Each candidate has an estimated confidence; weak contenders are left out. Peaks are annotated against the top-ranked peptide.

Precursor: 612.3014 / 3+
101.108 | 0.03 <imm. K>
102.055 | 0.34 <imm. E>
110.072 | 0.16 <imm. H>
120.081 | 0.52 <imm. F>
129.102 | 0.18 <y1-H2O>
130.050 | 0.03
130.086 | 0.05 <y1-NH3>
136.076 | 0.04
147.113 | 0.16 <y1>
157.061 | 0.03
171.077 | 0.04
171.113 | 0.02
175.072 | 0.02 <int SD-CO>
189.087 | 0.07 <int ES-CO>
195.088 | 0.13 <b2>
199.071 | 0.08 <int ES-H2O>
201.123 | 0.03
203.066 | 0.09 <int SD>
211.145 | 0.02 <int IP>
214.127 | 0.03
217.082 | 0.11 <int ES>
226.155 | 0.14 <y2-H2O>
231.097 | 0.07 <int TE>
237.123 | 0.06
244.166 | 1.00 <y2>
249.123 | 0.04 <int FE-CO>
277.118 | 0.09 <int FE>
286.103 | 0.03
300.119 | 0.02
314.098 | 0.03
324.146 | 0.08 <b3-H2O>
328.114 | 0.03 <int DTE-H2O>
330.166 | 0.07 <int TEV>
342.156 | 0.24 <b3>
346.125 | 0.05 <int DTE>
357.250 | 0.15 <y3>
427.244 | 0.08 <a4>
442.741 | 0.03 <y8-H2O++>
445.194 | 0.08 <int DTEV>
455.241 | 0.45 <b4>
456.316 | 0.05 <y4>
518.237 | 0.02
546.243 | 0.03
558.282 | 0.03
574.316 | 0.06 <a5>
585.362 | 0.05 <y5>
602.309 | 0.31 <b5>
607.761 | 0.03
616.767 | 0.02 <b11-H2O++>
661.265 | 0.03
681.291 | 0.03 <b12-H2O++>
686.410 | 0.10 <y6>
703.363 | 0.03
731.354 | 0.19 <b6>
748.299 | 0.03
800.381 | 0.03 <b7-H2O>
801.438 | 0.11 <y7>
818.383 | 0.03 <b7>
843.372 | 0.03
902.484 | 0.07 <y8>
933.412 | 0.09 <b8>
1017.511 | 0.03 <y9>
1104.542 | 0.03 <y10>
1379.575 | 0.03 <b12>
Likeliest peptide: HGFIFESDTDTEVIPK
Conf.: 99%
Lower-ranked matches: n/a
Modifications: none | Formula: C83H123N19O28 | Precursor error: +2.1 ppm | Intensity explained: 91% | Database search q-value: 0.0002 | Source protein: glutamine--fructose-6-phosphate transaminase (isomerizing) (AXG93_1587s1310, A0A176WP27) | Observed mass: 1833.882 Da

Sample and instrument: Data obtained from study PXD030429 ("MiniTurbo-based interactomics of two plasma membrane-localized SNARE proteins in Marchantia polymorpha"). Taxonomy: Marchantia polymorpha. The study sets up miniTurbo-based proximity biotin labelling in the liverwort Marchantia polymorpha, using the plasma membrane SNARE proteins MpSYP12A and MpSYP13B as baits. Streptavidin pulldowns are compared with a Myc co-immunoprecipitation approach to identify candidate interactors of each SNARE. Protease used: trypsin. Acquired on Q Exactive with HCD.